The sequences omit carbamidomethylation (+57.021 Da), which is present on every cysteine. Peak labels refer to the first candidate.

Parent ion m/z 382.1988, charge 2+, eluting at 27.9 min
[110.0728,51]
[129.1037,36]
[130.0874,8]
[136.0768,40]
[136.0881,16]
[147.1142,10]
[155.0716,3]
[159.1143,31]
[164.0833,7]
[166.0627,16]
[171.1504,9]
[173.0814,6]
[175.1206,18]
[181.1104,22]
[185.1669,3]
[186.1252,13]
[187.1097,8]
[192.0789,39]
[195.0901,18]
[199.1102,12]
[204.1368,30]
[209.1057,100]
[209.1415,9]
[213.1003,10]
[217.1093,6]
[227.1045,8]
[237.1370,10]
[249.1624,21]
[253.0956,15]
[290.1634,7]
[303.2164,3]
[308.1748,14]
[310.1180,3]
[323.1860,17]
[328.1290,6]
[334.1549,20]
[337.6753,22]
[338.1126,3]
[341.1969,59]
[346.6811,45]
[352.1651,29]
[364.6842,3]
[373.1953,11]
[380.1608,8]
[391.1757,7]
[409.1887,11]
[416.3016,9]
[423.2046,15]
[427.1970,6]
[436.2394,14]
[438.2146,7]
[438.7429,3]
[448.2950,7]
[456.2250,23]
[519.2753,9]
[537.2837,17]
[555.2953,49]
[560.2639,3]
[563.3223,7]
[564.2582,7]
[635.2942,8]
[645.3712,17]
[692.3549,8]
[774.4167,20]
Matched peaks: 147.1142 y(1), 204.1368 y(2), 341.1969 y(3), 456.2250 y(4), 555.2953 y(5), 692.3549 y(6), 346.6811 y(6)++, 209.1057 b(2), 308.1748 b(3), 423.2046 b(4), 560.2639 b(5), 129.1037 y(1)-H2O, 130.0874 y(1)-NH3, 186.1252 y(2)-H2O, 187.1097 y(2)-NH3, 323.1860 y(3)-H2O, 438.2146 y(4)-H2O, 537.2837 y(5)-H2O, 337.6753 y(6)-H2O++, 290.1634 b(3)-H2O, 181.1104 a(2), 373.1953 precursor-H2O++, 195.0901 HG internal, 209.1415 HV-CO internal, 237.1370 HV internal, 253.0956 DH internal, 310.1180 DHG internal, 352.1651 HVD internal, 409.1887 VDHG internal, 110.0728 imm(H)
First choice: AHVDHGK
Reliability: almost certain
Modified residues: none
Elemental formula: C32H50N12O10
Precursor mass error: +7.5 ppm
Intensity explained: 62%
Residues the ladder does not order: none

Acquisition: Species: Homo sapiens. Fragment ions were generated by HCD.